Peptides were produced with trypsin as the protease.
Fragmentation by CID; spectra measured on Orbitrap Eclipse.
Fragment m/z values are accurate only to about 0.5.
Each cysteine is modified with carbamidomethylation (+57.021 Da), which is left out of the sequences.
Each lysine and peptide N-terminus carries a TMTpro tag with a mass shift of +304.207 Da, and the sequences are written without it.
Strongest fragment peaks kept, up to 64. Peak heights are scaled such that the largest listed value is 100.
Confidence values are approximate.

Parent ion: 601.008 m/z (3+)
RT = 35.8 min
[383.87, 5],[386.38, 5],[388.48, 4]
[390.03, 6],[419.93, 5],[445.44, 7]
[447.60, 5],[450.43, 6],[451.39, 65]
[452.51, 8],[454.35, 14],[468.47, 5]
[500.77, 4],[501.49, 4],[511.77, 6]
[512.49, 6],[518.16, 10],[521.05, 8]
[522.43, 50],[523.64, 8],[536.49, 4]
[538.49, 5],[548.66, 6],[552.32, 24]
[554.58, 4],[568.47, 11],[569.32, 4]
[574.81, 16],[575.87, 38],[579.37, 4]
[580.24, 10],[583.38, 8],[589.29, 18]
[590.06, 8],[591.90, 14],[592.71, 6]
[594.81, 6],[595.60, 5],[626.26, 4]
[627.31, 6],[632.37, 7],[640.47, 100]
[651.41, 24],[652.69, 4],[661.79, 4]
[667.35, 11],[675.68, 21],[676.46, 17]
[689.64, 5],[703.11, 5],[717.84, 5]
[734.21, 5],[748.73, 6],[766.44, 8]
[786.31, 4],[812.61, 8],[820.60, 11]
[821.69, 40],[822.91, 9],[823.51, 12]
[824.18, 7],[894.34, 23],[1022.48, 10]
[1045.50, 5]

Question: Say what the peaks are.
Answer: 451.39 -> y1 | 452.51 -> y1 iso1 | 454.35 -> y5^2+ | 518.16 -> y6^2+ | 522.43 -> y2 | 568.47 -> a2 | 574.81 -> y7^2+ | 575.87 -> b7^2+ | 640.47 -> b8^2+ | 651.41 -> y3 | 675.68 -> b9^2+ | 766.44 -> b4 | 894.34 -> b5 | 1022.48 -> b6

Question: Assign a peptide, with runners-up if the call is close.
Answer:
1) YQGLQQQEAK | secure

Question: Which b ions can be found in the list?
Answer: b4, b5, b6, b7, b8 and b9.

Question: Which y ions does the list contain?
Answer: y1, y2, y3, y5, y6 and y7.

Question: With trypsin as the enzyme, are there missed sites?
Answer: None were missed.